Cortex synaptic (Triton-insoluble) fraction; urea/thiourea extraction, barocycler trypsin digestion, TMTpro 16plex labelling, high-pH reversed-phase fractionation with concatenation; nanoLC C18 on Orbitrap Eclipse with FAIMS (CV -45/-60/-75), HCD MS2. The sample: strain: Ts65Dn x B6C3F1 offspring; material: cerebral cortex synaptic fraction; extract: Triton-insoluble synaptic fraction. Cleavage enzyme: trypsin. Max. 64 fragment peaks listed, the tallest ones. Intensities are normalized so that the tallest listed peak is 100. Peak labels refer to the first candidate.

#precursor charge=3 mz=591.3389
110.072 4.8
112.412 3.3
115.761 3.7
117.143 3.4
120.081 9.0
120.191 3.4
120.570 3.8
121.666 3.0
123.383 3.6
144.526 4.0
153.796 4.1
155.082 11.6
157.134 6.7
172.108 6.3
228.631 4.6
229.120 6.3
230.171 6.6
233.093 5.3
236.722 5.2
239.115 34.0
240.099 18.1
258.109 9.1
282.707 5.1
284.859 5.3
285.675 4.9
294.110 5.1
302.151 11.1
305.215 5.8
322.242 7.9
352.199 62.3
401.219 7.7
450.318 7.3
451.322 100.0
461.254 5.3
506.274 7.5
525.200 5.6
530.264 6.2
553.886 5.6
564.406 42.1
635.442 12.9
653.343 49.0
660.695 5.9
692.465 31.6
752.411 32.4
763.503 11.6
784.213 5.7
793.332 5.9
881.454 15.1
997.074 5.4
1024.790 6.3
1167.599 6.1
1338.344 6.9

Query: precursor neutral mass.
In daltons, 1770.995, from (m/z − 1.00728) × 3.

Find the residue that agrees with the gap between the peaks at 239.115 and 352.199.
Gap 113.084: leucine or isoleucine (L/I), residue mass 113.084.

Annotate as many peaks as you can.
  451.32 y1 +K[TMTpro]
  564.41 y2 +L
  282.71 y2^2
  635.44 y3 +A
  692.47 y4 +G
  763.50 y5 +A
  239.12 b2 +TH
  352.20 b3 +L
  506.27 b5 +PG
  653.34 b6 +F
  752.41 b7 +V
  881.45 b8 +E
  155.08 int PG
  229.12 int VE
  240.10 int EQ-18
  258.11 int EQ
  302.15 int PGF
  401.22 int PGFV
  530.26 int PGFVE
  110.07 H immonium
  120.08 F immonium
  305.22 intact tag

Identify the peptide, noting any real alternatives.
{"THLPGFVEQAGALK[TMTpro]": "99%"}

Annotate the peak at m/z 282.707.
m/z 282.707 is labelled y2^2, which refers to the last 2 residues (LK), charge 2+.

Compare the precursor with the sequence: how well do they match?
The calculated m/z equals 591.3390; accordingly, the error equals -0.2 ppm.

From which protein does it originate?
Peroxiredoxin-5, mitochondrial (Prdx5, P99029), residues 99 to 112.

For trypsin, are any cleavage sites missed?
The peptide contains none.